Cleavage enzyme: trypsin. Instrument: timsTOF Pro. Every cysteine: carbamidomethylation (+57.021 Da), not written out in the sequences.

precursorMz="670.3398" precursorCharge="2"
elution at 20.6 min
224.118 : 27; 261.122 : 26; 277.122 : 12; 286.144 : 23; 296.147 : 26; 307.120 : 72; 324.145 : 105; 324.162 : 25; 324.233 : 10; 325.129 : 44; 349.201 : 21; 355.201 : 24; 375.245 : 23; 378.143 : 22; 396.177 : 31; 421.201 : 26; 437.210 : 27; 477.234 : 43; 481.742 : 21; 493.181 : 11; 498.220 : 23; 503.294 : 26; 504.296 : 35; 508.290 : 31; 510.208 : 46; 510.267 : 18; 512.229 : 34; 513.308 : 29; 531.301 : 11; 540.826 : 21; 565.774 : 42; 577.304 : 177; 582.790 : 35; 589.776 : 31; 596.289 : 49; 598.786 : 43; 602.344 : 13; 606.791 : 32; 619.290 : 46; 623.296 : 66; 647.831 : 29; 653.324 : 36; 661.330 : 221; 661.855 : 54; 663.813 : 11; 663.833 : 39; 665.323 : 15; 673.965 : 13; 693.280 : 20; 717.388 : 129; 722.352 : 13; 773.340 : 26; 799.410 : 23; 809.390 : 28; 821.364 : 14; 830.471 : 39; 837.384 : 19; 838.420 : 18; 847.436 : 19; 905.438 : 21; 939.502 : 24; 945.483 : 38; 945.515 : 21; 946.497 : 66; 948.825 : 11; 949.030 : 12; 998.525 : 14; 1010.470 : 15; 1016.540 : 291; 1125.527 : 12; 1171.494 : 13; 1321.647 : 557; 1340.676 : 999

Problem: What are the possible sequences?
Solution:
  WHADIVDEARK: 99%

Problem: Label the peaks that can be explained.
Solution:
296.147 → a2
324.145 → b2
437.210 → int HADI
503.294 → y4
510.208 → b4
577.304 → y10(2+)
623.296 → b5
661.330 → p-H2O(2+)
717.388 → y6
722.352 → b6
809.390 → a7
830.471 → y7
837.384 → b7
945.515 → y8
998.525 → y9-H2O
1016.540 → y9